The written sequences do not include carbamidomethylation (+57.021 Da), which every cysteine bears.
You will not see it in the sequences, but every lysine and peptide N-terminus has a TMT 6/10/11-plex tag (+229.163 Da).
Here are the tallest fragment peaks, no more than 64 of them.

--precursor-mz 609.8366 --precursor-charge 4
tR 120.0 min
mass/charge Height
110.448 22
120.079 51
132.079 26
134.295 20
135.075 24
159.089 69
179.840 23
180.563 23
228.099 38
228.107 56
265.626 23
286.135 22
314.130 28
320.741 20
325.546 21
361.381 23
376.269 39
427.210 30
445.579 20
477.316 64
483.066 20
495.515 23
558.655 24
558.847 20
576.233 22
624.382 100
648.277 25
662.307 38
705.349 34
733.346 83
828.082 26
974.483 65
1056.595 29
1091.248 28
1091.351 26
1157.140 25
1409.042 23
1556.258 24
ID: DESTALQWPSELLIFTK
ID confidence: highly likely, 90%
Modified residues: only the fixed ones | Calculated mass: 2435.3354 Da | Precursor mass error: -7.4 ppm | Explained intensity: 47% | Backbone bonds with an ion: 6 of 16 | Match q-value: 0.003 | Protein: G patch domain-containing protein 8 (Gpatch8, A2A6A1) | Observed mass: 2435.317 Da | Order taken from the database: D1-T4, L6-Q7, W8-I14
What each peak is: 624.38 is y3, 733.35 is b5, 159.09 is immonium W, 974.48 is b7, 477.32 is y2, 120.08 is immonium F, 376.27 is y1, 662.31 is b4, 705.35 is a5, 427.21 is int(PSEL), 314.13 is int(PSE)

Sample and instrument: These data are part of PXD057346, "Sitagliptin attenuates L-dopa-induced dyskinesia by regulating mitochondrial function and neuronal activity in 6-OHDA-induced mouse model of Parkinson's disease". The analysed material came from Mus musculus. The peptides come from proteins digested with trypsin. The measurements used Orbitrap Exploris 240 as the mass spectrometer and HCD for fragmentation.